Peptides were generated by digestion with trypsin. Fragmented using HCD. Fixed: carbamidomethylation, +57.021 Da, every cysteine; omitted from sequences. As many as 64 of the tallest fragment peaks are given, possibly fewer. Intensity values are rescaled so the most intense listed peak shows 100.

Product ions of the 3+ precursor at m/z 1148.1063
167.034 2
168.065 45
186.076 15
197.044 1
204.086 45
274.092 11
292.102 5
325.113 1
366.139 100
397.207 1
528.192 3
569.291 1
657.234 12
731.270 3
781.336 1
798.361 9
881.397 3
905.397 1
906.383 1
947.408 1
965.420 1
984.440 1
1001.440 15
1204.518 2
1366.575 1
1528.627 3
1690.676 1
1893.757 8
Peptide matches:
1. N(+2641.93)DTASYK picked at isotope +2 (confidence 90%)
Modifications: an N-glycan of composition HexNAc4Hex5Fuc1NeuAc3 on N1
Chemical formula: C134H214N16O87
Theoretical neutral mass: 3439.2813 Da
Share of listed intensity explained: 92%
Residues whose order the peaks leave open: N1-D2, T3-A4, S5-K7
Marked peaks: 168.065 = HexNAc-2H2O oxonium, 186.076 = HexNAc-H2O oxonium, 204.086 = HexNAc oxonium, 274.092 = NeuAc-H2O oxonium, 292.102 = NeuAc oxonium, 366.139 = HexHexNAc oxonium, 397.207 = y3, 528.192 = Hex2HexNAc oxonium, 569.291 = y5, 657.234 = HexHexNAcNeuAc oxonium, 798.361 = Y0, 1001.440 = Y1, 1204.518 = Y2, 1366.575 = Y3, 1528.627 = Y4, 1690.676 = Y5